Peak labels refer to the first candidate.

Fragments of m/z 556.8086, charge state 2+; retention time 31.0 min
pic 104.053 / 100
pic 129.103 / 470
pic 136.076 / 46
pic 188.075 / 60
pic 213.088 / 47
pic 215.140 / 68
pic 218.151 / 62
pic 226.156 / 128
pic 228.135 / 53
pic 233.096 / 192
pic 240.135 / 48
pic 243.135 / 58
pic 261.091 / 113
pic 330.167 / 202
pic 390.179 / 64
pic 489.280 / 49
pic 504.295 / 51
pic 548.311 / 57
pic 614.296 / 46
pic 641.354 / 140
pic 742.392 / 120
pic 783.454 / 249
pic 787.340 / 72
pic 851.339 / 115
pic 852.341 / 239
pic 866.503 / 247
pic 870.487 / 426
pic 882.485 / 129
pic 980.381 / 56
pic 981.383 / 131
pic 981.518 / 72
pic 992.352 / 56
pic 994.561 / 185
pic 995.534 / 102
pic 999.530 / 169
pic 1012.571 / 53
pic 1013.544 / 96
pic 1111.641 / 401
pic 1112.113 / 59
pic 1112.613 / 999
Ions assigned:
330.167: y3
614.296: y5
742.392: y6
870.487: y7
999.530: y8
243.135: b2
783.454: b6
995.534: b8
981.518: y8-H2O
215.140: a2
1112.613: p
Top candidate: IEKKFHPDV (99%)
Mods: none | Intensity explained: 42% | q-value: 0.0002 | Protein: Ubiquitin-conjugating enzyme E2 T (UBE2T, Q9NPD8) | Position in protein: 189-197 | Measured neutral mass: 1111.603 Da | Residues the ladder does not order: F5-H6, P7-D8

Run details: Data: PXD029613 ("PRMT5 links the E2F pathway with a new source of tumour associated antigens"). The analysed material came from Homo sapiens. Sample conditions: strain: HCT116; material: colon cancer cells. There was no protease digestion in this experiment. MS used: Orbitrap Fusion Lumos.